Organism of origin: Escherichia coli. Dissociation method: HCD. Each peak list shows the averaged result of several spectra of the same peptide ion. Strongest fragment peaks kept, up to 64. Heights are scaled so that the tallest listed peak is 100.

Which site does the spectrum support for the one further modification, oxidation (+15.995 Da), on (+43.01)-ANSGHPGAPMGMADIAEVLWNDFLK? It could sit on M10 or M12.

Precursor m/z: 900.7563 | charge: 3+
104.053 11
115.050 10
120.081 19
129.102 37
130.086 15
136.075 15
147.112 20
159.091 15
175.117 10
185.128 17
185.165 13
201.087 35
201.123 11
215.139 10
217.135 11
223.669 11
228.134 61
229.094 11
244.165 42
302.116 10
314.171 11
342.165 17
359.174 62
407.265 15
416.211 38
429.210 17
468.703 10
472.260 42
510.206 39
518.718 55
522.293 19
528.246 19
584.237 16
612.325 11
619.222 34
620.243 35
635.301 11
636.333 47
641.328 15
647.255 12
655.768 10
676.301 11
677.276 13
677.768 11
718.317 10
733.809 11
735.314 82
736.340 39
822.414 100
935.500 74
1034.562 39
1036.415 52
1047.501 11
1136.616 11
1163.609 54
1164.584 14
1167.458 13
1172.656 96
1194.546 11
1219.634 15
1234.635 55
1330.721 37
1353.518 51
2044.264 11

M10, not M12, is consistent with b11++ at 518.718 and b11+ at 1036.415. The position is M10, as in (+43.01)-ANSGHPGAPM(+15.99)GMADIAEVLWNDFLK.

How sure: strong, 95%
Assignments:
147.112 → y1+
407.265 → y3+
522.293 → y4+
636.333 → y5+
822.414 → y6+
935.500 → y7+
1034.562 → y8+
1163.609 → y9+
1234.635 → y10+
1047.501 → y19++
115.050 → b1+
229.094 → b2+
510.206 → b5+
735.314 → b8+
1036.415 → b11+
518.718 → b11++
1167.458 → b12+
584.237 → b12++
1353.518 → b14+
677.276 → b14++
733.809 → b15++
129.102 → y1-H2O+
130.086 → y1-NH3+
1330.721 → y11-NH3+
647.255 → b7-NH3+
185.128 → int. IA
201.087 → int. AE
302.116 → int. PM(+15.99)G
314.171 → int. IAE
619.222 → int. PM(+15.99)GMAD
104.053 → M immonium
120.081 → F immonium
159.091 → W immonium
677.768 → b14++ 13C